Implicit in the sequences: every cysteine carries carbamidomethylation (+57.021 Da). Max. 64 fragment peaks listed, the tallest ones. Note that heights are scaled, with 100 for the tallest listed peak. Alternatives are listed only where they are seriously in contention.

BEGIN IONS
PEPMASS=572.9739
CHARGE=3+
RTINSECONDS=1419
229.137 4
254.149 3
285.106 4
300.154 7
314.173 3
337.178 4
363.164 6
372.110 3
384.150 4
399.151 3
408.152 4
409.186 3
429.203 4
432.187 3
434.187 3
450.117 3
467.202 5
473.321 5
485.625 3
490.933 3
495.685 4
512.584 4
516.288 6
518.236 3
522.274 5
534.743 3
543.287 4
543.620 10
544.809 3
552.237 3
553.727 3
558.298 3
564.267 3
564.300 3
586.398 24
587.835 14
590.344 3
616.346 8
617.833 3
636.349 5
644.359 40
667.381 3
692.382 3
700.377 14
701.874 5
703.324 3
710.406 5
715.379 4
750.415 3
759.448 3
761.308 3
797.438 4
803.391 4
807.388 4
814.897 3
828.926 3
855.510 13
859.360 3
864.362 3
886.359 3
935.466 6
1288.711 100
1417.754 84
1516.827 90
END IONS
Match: AEVEGGYRPGDLKAVR
Probability correct: 99%
Error: +2.6 ppm
Share of listed intensity explained: 62%
Taxon: Caulobacter vibrioides
Order taken from the database: A1-E2, Y7-R8, P9-D11, K13-R16
Peak labels: 1288.71 y12; 1516.83 y14; 1417.75 y13; 586.40 y5; 587.84 y10++; 700.38 y13-H2O++; 855.51 y8; 616.35 y11++; 300.15 b3; 636.35 y12-NH3++; 473.32 y4; 429.20 b4; 750.42 y14-NH3++

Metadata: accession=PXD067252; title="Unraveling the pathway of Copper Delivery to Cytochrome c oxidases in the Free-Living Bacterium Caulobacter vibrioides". The sample originates from Caulobacter vibrioides NA1000. Sample details: strain: NA1000; material: whole cells. Proteolysis: trypsin. MS instrument: timsTOF Pro.